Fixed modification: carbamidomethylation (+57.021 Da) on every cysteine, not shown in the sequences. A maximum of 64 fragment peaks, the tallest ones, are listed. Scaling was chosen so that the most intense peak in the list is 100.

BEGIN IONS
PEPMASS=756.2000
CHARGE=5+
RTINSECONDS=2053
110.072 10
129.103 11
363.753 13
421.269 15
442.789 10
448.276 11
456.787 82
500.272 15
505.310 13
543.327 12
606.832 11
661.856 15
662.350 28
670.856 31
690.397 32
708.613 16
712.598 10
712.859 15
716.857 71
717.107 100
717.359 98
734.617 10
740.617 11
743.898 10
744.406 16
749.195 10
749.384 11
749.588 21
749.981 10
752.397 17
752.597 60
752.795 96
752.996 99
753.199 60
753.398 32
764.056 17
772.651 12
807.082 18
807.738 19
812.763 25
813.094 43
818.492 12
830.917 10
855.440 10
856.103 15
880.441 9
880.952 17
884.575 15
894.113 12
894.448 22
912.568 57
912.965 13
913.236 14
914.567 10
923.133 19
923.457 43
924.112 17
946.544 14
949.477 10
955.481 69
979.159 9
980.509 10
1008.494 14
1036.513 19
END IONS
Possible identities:
* KKRVEISAPSNFEHRVHTGFDQHEQKFTGLPR selected as M+1: fairly high
Formula: C167H259N53O48
Monoisotopic mass: 3774.9455 Da
Explained intensity: 61%
Bonds covered: 16 of 31
Protein match: Serine/threonine-protein kinase PAK 4 (PAK4, O96013)
Measured neutral mass: 3775.964 Da (M+1 peak)
Assigned peaks: immonium H = 110.072, b2^2+ = 129.103, b7^2+ = 421.269, b8-17^2+ = 448.276, b8^2+ = 456.787, b9^2+ = 505.310, y5 = 543.327, y10^2+ = 606.832, y11-18^2+ = 661.856, y11-17^2+ = 662.350, y11^2+ = 670.856, y6 = 690.397, b13^2+ = 743.898, b13^2+ isotope = 744.406, precursor-18^5+ = 752.397, precursor-17^5+ = 752.597, precursor-17^5+ isotope = 752.795, precursor-17^5+ 2nd isotope = 752.996, precursor-17^5+ 3rd isotope = 753.199, y19^3+ = 764.056, y20^3+ = 807.082, b21^3+ = 812.763, b21^3+ isotope = 813.094, y7 = 818.492, b22^3+ = 855.440, y21^3+ = 856.103, y15^2+ = 880.952, a8 = 884.575, y22^3+ = 894.113, y22^3+ isotope = 894.448, b8 = 912.568, y23^3+ = 923.133, y8 = 946.544, y16^2+ = 949.477, y24^3+ = 955.481, y25^3+ = 979.159

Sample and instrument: The origin of the sample is Homo sapiens. Protease used: trypsin. Note that fragmentation was by HCD.